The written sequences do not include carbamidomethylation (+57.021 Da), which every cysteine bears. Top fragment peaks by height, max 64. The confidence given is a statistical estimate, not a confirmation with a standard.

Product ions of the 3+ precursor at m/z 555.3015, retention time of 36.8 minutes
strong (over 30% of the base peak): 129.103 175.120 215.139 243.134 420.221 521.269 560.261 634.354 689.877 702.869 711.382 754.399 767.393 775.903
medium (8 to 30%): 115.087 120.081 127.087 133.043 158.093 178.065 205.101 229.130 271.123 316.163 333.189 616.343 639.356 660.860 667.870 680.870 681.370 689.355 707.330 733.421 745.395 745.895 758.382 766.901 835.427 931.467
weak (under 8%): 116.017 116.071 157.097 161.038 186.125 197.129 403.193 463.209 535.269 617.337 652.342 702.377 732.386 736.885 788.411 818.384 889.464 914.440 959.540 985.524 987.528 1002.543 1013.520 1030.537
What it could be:
#1 IETMREK[+43.0058]VLTSSAR (65%)
#2 [+43.0058]-IETMREKVLTSSAR (15%)
These differ only in where the modification sits.
Protein's organism: Bos taurus
Measured neutral mass: 1662.883 Da
What each peak is (first sequence):
- 158.093: y1-NH3
- 175.120: y1
- 215.139: a2
- 229.130: y2-NH3
- 243.134: b2
- 316.163: b5++
- 333.189: y3
- 403.193: y4-NH3
- 420.221: y4
- 521.269: y5
- 616.343: y6-H2O
- 634.354: y6
- 652.342: y11-NH3++
- 660.860: y11++
- 702.377: y12-H2O++
- 702.869: y12-NH3++
- 711.382: y12++
- 733.421: y7
- 745.395: b13++
- 745.895: b13++ isotope
- 766.901: y13-H2O++
- 767.393: y13-NH3++
- 775.903: y13++
- 914.440: b7-NH3
- 931.467: b7
- 1002.543: a8
- 1013.520: b8-NH3
- 1030.537: b8

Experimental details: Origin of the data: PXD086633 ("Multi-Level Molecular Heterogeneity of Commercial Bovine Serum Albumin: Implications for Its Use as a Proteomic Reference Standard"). This sample is of Bos taurus origin. Sample conditions: material: commercial serum albumin preparation; commercial source: VWR; extract: reduced, carbamidomethylated, trypsin digest. enzyme=trypsin. Spectra were recorded on Q Exactive using HCD fragmentation.